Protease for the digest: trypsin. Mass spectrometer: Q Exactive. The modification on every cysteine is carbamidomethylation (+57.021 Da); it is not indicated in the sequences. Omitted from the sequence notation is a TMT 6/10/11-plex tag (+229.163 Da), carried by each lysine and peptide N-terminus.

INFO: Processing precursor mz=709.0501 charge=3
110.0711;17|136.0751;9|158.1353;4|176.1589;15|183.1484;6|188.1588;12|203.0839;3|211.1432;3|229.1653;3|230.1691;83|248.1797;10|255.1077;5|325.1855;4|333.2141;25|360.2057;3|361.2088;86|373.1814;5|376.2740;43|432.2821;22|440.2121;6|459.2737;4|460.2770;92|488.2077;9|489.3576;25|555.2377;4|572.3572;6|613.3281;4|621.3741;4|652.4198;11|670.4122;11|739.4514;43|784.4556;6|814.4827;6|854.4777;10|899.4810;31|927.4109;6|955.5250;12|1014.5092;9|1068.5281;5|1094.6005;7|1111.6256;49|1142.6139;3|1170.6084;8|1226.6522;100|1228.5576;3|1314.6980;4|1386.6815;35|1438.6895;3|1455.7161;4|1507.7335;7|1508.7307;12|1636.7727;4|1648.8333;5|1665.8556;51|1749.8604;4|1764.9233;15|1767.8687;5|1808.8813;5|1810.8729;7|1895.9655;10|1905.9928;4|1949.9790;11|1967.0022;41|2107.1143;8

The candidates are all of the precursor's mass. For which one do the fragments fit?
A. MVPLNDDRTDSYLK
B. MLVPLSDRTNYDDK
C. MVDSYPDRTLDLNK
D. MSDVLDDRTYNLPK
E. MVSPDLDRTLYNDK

A (MVPLNDDRTDSYLK). For the b and y ions, the match counts are 21 for A, 6 for B, 6 for C, 4 for D and 6 for E.

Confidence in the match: 99%
Matched peaks:
- 136.0751: Imm-Y
- 183.1484: internal PL-CO
- 211.1432: internal PL
- 230.1691: whole tag
- 325.1855: internal PLN
- 333.2141: a1
- 361.2088: b1
- 373.1814: internal DRT
- 376.2740: y1
- 432.2821: a2
- 440.2121: internal PLND
- 460.2770: b2
- 488.2077: internal DDRT
- 489.3576: y2
- 555.2377: internal PLNDD
- 652.4198: y3
- 670.4122: b4
- 739.4514: y4
- 784.4556: b5
- 854.4777: y5
- 899.4810: b6
- 955.5250: y6
- 1014.5092: b7
- 1094.6005: y7-NH3
- 1111.6256: y7
- 1142.6139: a8
- 1170.6084: b8
- 1226.6522: y8
- 1386.6815: b10
- 1438.6895: y10-NH3
- 1455.7161: y10
- 1636.7727: b12
- 1648.8333: y12-NH3
- 1665.8556: y12
- 1749.8604: b13
- 1764.9233: y13